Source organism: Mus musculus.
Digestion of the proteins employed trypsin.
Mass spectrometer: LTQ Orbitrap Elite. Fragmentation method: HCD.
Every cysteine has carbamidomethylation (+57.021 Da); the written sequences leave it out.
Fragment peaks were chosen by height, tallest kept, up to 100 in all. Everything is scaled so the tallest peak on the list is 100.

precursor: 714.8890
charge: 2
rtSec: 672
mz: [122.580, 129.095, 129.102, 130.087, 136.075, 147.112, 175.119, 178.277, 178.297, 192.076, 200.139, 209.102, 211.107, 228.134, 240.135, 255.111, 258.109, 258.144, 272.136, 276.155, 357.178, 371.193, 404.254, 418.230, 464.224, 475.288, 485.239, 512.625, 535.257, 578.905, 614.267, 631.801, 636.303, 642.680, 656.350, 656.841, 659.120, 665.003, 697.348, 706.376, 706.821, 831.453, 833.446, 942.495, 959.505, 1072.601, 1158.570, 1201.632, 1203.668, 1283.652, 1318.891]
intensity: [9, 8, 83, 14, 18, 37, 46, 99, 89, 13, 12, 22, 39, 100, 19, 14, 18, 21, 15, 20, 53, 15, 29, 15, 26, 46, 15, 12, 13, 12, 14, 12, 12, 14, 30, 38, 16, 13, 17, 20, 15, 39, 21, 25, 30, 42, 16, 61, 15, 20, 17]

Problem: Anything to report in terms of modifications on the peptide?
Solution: No reportable modification.

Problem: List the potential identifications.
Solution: VQELQNEIAKEK (almost certain, 99%)

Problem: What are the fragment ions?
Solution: 147.112 (y1), 276.155 (y2), 404.254 (y3), 475.288 (y4), 831.453 (y7), 959.505 (y8), 1072.601 (y9), 1201.632 (y10), 228.134 (b2), 357.178 (b3), 129.102 (y1-H2O), 130.087 (y1-NH3), 258.144 (y2-H2O), 942.495 (y8-NH3), 656.350 (y11-H2O²⁺), 656.841 (y11-NH3²⁺), 211.107 (b2-NH3), 200.139 (a2), 706.376 (p-NH3²⁺), 258.109 (int QE), 371.193 (int QEL)